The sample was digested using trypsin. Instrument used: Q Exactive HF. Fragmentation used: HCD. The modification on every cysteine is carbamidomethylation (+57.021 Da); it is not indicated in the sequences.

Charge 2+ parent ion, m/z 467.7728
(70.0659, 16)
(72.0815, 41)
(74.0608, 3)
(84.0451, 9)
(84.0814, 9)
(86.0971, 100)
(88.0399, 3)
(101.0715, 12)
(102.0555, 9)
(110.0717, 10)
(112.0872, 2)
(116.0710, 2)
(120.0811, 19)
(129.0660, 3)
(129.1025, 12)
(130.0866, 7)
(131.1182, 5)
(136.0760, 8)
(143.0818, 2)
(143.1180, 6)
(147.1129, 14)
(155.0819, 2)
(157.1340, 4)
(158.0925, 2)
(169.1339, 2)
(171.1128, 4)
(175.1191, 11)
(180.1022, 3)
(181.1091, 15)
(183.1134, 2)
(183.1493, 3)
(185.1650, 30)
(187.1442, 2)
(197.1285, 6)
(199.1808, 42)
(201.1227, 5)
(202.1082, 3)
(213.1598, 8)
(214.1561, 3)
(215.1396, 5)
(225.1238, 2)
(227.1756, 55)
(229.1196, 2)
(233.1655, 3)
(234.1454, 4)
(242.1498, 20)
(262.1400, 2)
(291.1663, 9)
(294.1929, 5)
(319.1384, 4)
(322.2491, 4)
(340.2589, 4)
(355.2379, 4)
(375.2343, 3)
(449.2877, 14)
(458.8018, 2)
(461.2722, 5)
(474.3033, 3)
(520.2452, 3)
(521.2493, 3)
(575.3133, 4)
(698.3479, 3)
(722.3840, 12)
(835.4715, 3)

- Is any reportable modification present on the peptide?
  Modifications to report: none.

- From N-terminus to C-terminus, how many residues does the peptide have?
  Length: 9 residues.

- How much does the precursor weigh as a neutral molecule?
  933.531 Da, obtained as 2 × (m/z − 1.00728).

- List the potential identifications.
  VLFNGIGSK
Estimated probability: 99%
Other contenders: n/a

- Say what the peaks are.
  72.0815 is imm V; 84.0814 is imm K-17; 86.0971 is imm L/I; 120.0811 is imm F; 129.1025 is y1-18; 130.0866 is y1-17; 143.1180 is GI-28 internal; 147.1129 is y1; 171.1128 is GI internal; 185.1650 is a2; 213.1598 is b2; 234.1454 is y2; 291.1663 is y3; 319.1384 is FNG internal; 461.2722 is y5; 575.3133 is y6; 722.3840 is y7; 835.4715 is y8

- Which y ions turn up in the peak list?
  y1, y2, y3, y5, y6, y7 and y8.

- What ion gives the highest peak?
  m/z 86.0971 is due to imm L/I, that is, the immonium ion of leucine or isoleucine.